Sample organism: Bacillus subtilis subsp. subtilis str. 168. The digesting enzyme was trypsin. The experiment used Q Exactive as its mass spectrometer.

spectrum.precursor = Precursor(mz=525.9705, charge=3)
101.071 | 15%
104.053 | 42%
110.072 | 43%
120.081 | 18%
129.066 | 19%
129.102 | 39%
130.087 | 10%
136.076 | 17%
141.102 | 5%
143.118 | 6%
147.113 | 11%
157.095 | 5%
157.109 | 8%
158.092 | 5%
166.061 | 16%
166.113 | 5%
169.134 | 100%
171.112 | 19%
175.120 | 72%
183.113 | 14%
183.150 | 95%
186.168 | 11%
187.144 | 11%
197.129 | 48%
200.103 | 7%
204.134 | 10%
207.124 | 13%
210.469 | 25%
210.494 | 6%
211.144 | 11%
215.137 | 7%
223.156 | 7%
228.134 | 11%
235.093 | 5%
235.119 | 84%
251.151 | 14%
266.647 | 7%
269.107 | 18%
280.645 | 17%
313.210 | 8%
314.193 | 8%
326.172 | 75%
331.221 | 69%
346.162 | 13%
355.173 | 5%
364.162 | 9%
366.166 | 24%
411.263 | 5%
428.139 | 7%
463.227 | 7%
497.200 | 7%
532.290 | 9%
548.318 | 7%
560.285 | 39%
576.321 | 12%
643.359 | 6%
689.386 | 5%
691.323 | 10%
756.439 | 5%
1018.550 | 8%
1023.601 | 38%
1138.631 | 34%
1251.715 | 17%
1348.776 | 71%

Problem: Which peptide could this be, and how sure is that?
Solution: AGVPIDIHLTLDRR, confident, 99%

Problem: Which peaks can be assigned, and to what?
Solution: 101.071 (a2) | 110.072 (immonium H) | 129.066 (b2) | 157.109 (y1-H2O) | 158.092 (y1-NH3) | 166.113 (y2++) | 175.120 (y1) | 228.134 (b3) | 313.210 (y2-H2O) | 314.193 (y2-NH3) | 326.172 (int(PID)) | 331.221 (y2) | 643.359 (y5-NH3) | 756.439 (y6-NH3) | 1023.601 (y8) | 1138.631 (y9) | 1251.715 (y10) | 1348.776 (y11)